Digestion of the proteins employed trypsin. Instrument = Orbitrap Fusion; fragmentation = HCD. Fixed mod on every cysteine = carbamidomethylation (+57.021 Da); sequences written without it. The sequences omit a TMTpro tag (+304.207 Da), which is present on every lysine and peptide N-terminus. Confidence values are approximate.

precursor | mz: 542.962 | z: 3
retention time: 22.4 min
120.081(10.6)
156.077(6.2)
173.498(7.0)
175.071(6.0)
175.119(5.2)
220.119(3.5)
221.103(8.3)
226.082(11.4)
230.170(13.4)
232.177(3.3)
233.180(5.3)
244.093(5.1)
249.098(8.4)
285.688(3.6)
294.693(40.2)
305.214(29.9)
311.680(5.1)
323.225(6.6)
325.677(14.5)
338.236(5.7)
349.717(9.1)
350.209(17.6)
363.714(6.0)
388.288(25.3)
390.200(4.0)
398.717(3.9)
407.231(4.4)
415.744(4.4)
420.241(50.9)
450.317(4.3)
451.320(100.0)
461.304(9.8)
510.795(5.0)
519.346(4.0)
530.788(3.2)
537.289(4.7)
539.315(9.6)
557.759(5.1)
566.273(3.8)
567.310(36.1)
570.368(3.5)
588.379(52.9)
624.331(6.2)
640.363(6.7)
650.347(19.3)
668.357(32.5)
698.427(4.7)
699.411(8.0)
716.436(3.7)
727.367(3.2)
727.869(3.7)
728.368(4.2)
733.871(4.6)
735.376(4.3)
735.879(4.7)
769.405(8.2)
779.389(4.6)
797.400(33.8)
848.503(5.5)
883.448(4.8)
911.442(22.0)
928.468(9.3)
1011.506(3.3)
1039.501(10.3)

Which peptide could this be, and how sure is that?
DFTENQHK
Posterior probability: 0.99

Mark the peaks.
120.081,imm(F)
226.082,EN-H2O internal
244.093,EN internal
294.693,y2++
305.214,tag ion
350.209,y3-NH3++
407.231,y4-NH3++
415.744,y4++
420.241,b1+
451.320,y1+
530.788,y6++
537.289,p-NH3+++
539.315,a2+
567.310,b2+
570.368,y2-H2O+
588.379,y2+
640.363,a3+
650.347,b3-H2O+
668.357,b3+
698.427,y3-H2O+
699.411,y3-NH3+
716.436,y3+
769.405,a4+
779.389,b4-H2O+
797.400,b4+
883.448,a5+
911.442,b5+
1011.506,a6+
1039.501,b6+

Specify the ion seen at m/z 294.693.
The annotation at m/z 294.693 is y2++, which stands for the last 2 residues (HK), charge 2+.